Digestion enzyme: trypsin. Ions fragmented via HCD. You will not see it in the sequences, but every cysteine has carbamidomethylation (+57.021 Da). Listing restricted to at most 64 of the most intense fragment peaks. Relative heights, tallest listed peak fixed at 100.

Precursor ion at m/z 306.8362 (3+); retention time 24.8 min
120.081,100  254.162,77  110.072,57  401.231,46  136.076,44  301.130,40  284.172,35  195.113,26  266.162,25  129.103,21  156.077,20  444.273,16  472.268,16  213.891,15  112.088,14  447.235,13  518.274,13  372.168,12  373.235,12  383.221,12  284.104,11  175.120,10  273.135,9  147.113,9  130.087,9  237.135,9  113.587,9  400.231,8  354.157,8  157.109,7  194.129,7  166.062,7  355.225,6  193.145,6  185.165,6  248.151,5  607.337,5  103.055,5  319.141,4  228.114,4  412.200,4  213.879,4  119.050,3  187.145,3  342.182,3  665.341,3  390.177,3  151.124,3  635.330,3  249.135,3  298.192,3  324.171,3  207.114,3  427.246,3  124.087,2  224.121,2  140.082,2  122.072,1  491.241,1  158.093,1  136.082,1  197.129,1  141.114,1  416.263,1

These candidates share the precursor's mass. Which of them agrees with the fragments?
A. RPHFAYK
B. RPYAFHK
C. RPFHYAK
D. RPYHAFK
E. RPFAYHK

E = RPFAYHK. The b and y ions that match come to 3 for A, 5 for B, 5 for C, 3 for D and 10 for E.

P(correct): 99%
Ion assignments: {"147.113": "y1", "284.172": "y2", "447.235": "y3", "224.121": "y3^2", "518.274": "y4", "665.341": "y5", "254.162": "b2", "401.231": "b3", "472.268": "b4", "635.330": "b5", "129.103": "y1-H2O", "130.087": "y1-NH3", "266.162": "y2-H2O", "237.135": "b2-NH3", "383.221": "b3-H2O", "373.235": "a3", "444.273": "a4", "607.337": "a5", "273.135": "int YH-CO", "301.130": "int YH", "372.168": "int AYH", "110.072": "imm. H", "112.088": "imm. R-NH3", "120.081": "imm. F", "136.076": "imm. Y"}